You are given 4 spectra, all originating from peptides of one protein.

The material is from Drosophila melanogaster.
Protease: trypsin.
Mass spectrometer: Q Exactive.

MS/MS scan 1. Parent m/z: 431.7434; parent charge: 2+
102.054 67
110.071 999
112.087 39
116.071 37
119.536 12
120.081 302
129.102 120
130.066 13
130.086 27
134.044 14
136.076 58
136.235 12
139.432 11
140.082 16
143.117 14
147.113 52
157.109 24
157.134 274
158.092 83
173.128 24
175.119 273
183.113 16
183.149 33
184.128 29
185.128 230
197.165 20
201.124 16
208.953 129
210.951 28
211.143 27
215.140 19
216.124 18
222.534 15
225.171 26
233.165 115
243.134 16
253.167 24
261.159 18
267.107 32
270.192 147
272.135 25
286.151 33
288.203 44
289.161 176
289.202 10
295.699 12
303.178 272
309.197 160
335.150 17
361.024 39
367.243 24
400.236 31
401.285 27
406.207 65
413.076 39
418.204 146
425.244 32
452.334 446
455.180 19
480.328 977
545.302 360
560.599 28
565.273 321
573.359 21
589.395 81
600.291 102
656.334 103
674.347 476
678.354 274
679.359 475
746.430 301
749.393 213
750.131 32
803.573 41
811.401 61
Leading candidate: LALFENR - very strong, 99%
Ions assigned: 102.054 (E immonium), 112.087 (R-NH3 immonium), 120.081 (F immonium), 157.109 (y1-H2O), 157.134 (a2), 158.092 (y1-NH3), 175.119 (y1), 185.128 (b2), 272.135 (y2-NH3), 289.161 (y2), 418.204 (y3), 565.273 (y4), 678.354 (y5), 749.393 (y6)
Probable second peptide in the scan: RIPLHELEQR/3 at m/z 430.91, with 270.192 (b2), 303.178 (y2), 367.243 (b3), 480.328 (b4), 545.302 (y4), 674.347 (y5), 746.430 (b6), 811.401 (y6)

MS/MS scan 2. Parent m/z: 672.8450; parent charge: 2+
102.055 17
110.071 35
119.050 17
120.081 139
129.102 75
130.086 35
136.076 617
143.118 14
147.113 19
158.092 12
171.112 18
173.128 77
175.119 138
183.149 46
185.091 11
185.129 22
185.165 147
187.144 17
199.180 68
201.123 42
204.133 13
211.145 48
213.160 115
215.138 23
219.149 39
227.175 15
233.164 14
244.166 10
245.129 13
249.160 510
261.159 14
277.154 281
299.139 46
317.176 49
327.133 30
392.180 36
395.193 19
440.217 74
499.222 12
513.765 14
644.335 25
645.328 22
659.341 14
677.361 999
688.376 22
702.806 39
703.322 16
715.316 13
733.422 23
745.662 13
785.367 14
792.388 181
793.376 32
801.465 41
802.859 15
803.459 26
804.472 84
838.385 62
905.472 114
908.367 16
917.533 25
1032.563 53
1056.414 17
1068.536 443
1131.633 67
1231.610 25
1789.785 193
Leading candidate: LYYLDPLYER - very strong, 99%
Ions assigned: 102.055 (E immonium), 136.076 (Y immonium), 158.092 (y1-NH3), 175.119 (y1), 183.149 (internal PL-CO), 211.145 (internal PL), 249.160 (a2), 277.154 (b2), 299.139 (internal YY-CO), 327.133 (internal YY), 392.180 (internal YLD), 440.217 (b3), 677.361 (y5), 792.388 (y6), 905.472 (y7), 1068.536 (y8)

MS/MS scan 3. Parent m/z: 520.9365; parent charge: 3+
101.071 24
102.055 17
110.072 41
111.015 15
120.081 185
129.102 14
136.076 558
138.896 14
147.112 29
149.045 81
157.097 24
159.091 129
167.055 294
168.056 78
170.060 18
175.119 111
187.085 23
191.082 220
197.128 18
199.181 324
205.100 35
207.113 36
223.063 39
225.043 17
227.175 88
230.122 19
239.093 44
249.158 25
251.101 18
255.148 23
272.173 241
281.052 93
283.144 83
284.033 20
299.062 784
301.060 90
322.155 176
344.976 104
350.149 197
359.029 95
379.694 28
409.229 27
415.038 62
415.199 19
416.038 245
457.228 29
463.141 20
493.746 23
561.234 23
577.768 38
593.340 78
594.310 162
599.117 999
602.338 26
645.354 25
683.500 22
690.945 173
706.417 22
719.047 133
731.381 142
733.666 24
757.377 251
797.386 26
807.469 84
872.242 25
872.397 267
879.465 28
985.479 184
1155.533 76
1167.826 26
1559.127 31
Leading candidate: LLYWIDYGQHPR - very strong, 99%
Ions assigned: 101.071 (Q immonium), 110.072 (H immonium), 136.076 (Y immonium), 159.091 (W immonium), 175.119 (y1), 199.181 (a2), 227.175 (b2), 255.148 (y2-NH3), 272.173 (y2), 409.229 (y3), 415.199 (internal WID), 577.768 (y9-NH3^2), 594.310 (y5), 757.377 (y6), 872.397 (y7), 985.479 (y8)

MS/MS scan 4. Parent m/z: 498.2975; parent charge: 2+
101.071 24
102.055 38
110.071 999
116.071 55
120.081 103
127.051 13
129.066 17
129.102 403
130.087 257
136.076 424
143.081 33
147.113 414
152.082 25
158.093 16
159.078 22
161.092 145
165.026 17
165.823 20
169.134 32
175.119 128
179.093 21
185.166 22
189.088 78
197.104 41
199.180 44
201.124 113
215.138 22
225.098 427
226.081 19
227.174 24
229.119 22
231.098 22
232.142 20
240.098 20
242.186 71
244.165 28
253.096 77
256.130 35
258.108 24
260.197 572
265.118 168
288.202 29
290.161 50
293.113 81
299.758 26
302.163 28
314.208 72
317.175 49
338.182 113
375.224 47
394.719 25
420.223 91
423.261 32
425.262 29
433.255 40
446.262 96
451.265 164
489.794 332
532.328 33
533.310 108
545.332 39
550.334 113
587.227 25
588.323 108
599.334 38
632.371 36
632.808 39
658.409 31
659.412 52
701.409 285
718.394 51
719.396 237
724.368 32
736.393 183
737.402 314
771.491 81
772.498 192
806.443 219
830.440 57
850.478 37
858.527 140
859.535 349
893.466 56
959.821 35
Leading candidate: HSILVADLK - very strong, 99%
Ions assigned: 110.071 (H immonium), 129.102 (y1-H2O), 130.087 (y1-NH3), 147.113 (y1), 197.104 (a2), 199.180 (internal IL-CO), 201.124 (internal SI), 225.098 (b2), 227.174 (internal IL), 229.119 (internal DL), 242.186 (y2-H2O), 260.197 (y2), 314.208 (internal SIL), 338.182 (b3), 375.224 (y3), 433.255 (b4-H2O), 446.262 (y4), 451.265 (b4), 532.328 (b5-H2O), 545.332 (y5), 550.334 (b5), 658.409 (y6), 718.394 (b7-H2O), 736.393 (b7), 771.491 (y7), 858.527 (y8)

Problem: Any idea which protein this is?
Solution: Megalin, isoform A (mgl, A8JTM7).